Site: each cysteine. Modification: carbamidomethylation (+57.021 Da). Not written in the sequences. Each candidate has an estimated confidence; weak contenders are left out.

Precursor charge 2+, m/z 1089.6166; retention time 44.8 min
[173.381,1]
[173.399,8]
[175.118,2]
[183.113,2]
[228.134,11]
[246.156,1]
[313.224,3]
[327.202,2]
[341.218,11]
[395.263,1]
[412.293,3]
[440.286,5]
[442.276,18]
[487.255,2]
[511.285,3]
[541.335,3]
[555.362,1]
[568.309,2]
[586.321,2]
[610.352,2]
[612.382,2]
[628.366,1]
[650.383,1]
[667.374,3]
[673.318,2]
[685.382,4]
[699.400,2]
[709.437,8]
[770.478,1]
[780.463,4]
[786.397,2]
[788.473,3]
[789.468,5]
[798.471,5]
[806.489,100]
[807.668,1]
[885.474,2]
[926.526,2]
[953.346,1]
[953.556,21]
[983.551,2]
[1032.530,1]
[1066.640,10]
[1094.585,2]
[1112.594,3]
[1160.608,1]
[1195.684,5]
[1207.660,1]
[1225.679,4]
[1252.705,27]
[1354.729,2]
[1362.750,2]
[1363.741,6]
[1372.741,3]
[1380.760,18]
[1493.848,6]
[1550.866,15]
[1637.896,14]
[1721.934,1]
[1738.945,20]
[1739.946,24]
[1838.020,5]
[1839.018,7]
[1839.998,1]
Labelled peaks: y1 175.12; y2 246.16; y4 442.28; y5 555.36; y6 612.38; y7 709.44; y8 806.49; y9 953.56; y10 1066.64; y11 1195.68; y12 1252.71; y13 1380.76; y14 1493.85; y15 1550.87; y16 1637.90; y17 1738.95; y18 1838.02; b3 228.13; b4 341.22; b5 440.29; b6 541.34; b7 628.37; b8 685.38; b9 798.47; b10 926.53; b11 983.55; b12 1112.59; b13 1225.68; b14 1372.74; y8-17 789.47; y13-18 1362.75; y13-17 1363.74; y17-17 1721.93; b7-18 610.35; b8-18 667.37; b9-18 780.46; b12-18 1094.59; b13-18 1207.66; b14-18 1354.73; a4 313.22; a5 412.29; a9 770.48; internal ELFP 487.26; y17 isotope 1739.95; y18 isotope 1839.02
Possible sequences:
  GAVLVTSGLQGELFPPGLPVAR | 0.99
Calculated monoisotopic mass: 2177.2208 Da | Backbone bonds with an ion: 18 of 21 | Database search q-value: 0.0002

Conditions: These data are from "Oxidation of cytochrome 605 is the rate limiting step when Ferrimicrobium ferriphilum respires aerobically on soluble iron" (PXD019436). Taxon: Ferrimicrobium acidiphilum DSM 19497. Experimental condition: run type: fraction series; strain: DSM 19497; material: cells; fraction: basic reverse phase fraction 03. The digest was prepared with trypsin. Instrument: Orbitrap Fusion (fragmentation by HCD).